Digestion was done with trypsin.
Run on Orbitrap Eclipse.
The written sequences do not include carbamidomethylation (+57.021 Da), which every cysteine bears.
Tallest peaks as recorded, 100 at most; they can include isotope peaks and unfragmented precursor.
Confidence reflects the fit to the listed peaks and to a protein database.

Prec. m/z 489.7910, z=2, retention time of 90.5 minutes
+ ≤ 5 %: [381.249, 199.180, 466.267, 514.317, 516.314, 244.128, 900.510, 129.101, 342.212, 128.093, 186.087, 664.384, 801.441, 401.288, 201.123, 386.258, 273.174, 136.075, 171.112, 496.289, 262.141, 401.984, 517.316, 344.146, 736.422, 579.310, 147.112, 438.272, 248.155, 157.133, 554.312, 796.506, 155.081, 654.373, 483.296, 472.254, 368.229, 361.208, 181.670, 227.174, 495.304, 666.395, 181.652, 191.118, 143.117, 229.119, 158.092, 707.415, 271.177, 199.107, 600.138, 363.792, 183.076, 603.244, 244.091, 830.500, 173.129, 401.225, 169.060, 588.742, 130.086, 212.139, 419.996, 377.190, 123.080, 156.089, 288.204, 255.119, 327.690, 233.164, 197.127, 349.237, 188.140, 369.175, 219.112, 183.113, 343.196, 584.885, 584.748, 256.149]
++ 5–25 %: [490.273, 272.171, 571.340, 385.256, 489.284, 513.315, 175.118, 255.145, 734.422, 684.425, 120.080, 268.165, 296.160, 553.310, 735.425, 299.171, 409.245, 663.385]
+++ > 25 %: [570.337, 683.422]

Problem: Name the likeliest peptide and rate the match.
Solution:
* [Gln->pyro-Glu]-QAILGQLPR (99%)

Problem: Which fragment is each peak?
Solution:
- int LG-CO, 143.117
- a2, 155.081
- y1-NH3, 158.092
- int LG, 171.112
- y1, 175.118
- b2, 183.076
- int GQ, 186.087
- int IL-CO, 199.180
- int IL, 227.174
- y2-NH3, 255.145
- y2-NH3 isotope, 256.149
- a3, 268.165
- y2, 272.171
- y2 isotope, 273.174
- b3, 296.160
- int LGQ, 299.171
- y6^2, 342.212
- y3-NH3, 368.229
- a4, 381.249
- y3, 385.256
- y3 isotope, 386.258
- b4, 409.245
- a5, 438.272
- b5, 466.267
- y4-H2O, 495.304
- y4-NH3, 496.289
- y4, 513.315
- y4 isotope, 514.317
- y5-NH3, 553.310
- y5-NH3 isotope, 554.312
- y5, 570.337
- y5 isotope, 571.340
- y6-NH3, 666.395
- y6, 683.422
- y6 isotope, 684.425
- b7, 707.415
- y7, 796.506
Likely also present: SGVAFDILR (2+), giving b3 244.128, y2 288.204, y3 401.288, y4 516.314, y5 663.385, y6 734.422